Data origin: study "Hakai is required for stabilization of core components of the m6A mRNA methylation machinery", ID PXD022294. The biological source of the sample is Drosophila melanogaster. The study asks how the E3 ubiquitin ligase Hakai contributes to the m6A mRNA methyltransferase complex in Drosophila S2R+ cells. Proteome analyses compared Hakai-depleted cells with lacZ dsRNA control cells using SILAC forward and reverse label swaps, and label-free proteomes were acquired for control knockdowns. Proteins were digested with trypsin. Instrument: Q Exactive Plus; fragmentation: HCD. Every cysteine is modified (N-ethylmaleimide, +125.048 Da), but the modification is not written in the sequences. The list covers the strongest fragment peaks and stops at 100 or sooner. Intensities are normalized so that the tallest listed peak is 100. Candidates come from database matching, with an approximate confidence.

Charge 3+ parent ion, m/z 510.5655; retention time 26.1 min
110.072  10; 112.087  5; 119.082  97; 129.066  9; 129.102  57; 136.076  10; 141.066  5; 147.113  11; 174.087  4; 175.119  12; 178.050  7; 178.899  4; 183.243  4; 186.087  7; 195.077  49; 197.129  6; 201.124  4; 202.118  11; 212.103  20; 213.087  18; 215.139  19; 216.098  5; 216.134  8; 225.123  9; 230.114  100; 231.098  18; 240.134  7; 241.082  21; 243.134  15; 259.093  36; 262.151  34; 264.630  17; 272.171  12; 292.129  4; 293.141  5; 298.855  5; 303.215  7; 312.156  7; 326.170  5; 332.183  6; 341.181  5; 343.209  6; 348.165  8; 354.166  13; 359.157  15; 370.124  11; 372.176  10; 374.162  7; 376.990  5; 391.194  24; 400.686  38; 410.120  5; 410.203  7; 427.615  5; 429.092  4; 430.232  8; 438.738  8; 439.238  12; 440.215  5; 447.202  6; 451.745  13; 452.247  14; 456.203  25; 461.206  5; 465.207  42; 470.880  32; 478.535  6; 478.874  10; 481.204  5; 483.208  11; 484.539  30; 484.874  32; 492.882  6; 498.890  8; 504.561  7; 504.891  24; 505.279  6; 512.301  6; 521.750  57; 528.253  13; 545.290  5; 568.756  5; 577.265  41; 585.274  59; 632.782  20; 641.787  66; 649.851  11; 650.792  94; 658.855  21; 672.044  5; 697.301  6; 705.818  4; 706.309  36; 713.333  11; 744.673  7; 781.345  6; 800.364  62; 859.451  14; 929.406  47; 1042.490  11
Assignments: 175.119 y1+; 262.151 y2+; 391.194 y3+; 528.253 y4+; 264.630 y4++; 585.274 y5+; 293.141 y5++; 713.333 y6+; 800.364 y7+; 400.686 y7++; 929.406 y8+; 465.207 y8++; 1042.490 y9+; 521.750 y9++; 650.792 y11++; 230.114 b2+; 359.157 b3+; 348.165 y6-H2O++; 456.203 y8-H2O++; 577.265 y10-H2O++; 641.787 y11-H2O++; 705.818 y12-H2O++; 706.309 y12-NH3++; 212.103 b2-H2O+; 213.087 b2-NH3+; 202.118 a2+; 504.561 p-H2O+++; 504.891 p-NH3+++; 186.087 internal QG; 215.139 internal EL-CO; 216.098 internal SQ; 225.123 internal EL-H2O; 231.098 internal EE-CO; 241.082 internal EE-H2O; 243.134 internal EL; 259.093 internal EE; 354.166 internal EEL-H2O; 372.176 internal EEL; 110.072 Imm-H; 112.087 Imm-R-NH3
Likeliest peptide: TQEELESQGHESR (prob. 0.99)
PTMs: none | Calculated mass: 1528.6754 Da | Mass error: -0.5 ppm | Matched intensity: 60% | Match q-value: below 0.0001 | Species: Drosophila melanogaster | Observed mass: 1528.675 Da | Residues the ladder does not order: T1-Q2